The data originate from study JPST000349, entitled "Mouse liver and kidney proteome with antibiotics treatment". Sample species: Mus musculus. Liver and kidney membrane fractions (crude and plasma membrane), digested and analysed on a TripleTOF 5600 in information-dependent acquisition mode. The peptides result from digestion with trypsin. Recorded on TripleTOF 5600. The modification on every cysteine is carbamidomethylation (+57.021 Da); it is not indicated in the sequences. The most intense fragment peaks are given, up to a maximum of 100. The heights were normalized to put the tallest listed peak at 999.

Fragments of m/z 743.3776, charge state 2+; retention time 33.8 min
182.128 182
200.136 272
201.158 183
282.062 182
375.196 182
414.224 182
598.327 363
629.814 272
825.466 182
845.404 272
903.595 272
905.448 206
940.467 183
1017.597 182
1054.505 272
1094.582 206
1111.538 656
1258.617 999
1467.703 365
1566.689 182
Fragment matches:
200.14,a2
375.20,b3
598.33,y6
629.81,y12++
825.47,y8
940.47,y9
1054.51,y10
1111.54,y11
1258.62,y12
Best hit: NIFGNDNIVGTHGK
Est. probability: 90%
Mods: none
Elemental formula: C64H100N20O21
Theoretical neutral mass: 1484.7372 Da
Matched intensity: 58%
Bond coverage: 6 of 13
Neutral mass: 1484.741 Da